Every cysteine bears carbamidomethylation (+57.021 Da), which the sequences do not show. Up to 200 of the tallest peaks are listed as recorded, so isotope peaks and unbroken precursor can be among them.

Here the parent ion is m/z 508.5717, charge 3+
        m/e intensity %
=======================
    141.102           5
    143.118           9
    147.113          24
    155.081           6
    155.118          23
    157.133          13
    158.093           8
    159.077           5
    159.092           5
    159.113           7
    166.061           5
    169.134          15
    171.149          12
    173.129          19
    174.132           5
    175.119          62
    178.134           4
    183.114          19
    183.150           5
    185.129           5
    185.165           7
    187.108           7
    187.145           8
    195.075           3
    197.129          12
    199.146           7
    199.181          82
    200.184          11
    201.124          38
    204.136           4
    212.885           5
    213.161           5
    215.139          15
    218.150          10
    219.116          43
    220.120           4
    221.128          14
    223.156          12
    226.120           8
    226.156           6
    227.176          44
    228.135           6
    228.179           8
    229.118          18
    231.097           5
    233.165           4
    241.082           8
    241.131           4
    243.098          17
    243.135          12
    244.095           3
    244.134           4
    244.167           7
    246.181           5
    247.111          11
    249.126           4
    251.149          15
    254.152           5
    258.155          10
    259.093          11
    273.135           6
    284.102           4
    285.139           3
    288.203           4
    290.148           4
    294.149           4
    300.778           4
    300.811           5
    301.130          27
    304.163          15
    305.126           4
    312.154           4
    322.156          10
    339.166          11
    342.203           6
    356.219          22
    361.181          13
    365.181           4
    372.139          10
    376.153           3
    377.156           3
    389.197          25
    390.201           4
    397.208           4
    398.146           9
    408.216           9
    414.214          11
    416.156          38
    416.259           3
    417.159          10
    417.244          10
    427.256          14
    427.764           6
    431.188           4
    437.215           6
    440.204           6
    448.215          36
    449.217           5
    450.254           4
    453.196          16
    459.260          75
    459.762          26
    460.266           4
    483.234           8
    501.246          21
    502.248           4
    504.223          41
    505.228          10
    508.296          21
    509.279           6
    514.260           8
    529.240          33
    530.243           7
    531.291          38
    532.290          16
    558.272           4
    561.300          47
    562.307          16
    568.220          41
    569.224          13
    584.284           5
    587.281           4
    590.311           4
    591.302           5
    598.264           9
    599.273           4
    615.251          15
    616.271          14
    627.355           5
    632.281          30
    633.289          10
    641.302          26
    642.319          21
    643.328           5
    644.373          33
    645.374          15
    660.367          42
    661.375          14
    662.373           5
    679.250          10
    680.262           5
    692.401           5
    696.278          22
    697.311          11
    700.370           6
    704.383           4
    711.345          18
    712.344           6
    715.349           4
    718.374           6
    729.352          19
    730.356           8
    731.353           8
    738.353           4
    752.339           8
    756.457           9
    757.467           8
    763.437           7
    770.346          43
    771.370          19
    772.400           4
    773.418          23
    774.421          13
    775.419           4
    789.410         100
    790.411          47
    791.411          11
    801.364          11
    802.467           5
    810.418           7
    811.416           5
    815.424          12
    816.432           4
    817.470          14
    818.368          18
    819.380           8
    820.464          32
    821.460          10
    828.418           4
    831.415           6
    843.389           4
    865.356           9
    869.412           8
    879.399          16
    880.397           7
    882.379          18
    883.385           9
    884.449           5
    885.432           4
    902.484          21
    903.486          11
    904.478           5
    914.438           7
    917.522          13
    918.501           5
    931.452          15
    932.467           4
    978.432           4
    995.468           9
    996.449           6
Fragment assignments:
ion	m/z
y1 +R	175.119
y2 +M[Oxidation]	322.156
y3 +M	453.196
y4 +D	568.220
y5 +Q	696.278
y7 +SV	882.379
y8 +I	995.468
b2 +LD	229.118
b4 +YH	529.240
b5 +I	642.319
b6 +S	729.352
b6^2+	365.181
b7 +V	828.418
y1-NH3	158.093
y2-CH4SO	258.155
y2-NH3	305.126
y3-CH4SO	389.197
y4-CH4SO	504.223
y5-CH4SO	632.281
y5-NH3	679.250
y6-CH4SO	731.353
y7-NH3	865.356
y8-NH3	978.432
b6-H2O	711.345
b7-H2O	810.418
a2	201.124
a4	501.246
y3-CH4SO M+1	390.201
a4 M+1	502.248
y4-CH4SO M+1	505.228
b4 M+1	530.243
y4 M+1	569.224
y5-CH4SO M+1	633.289
b5 M+1	643.328
b6-H2O M+1	712.344
b6 M+1	730.356
b7-H2O M+1	811.416
y7 M+1	883.385
Interpretation: LDYHISVQDMM[Oxidation]R (75%) or LDYHISVQDM[Oxidation]MR (20%)
Localization is not certain.
Source protein: ATP synthase peripheral stalk subunit b, mitochondrial (Atp5pb, P19511) | Location: 197-208
Likely interfering peptide: LLEVLSGER, 2+, precursor 508.29. Ions: b2 227.176, y2 304.163, b3 356.219, y3 361.181, y4 448.215, y5 561.300, y6 660.367, y7 789.410

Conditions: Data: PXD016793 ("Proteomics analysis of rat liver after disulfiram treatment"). Sample species: Rattus norvegicus. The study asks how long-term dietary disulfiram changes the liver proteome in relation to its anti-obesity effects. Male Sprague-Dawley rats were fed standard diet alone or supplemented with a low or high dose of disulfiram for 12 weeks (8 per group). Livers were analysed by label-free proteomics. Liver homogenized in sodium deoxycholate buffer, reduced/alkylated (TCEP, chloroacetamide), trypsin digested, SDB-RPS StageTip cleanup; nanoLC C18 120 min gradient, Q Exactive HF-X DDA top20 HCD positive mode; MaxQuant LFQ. Recorded for this sample: strain: Sprague-Dawley; material: liver; treatment: disulfiram; dose: 100 mg/kg body weight; medium: standard diet; time: 12 weeks. The proteins had been digested by trypsin. Note that fragmentation was by HCD.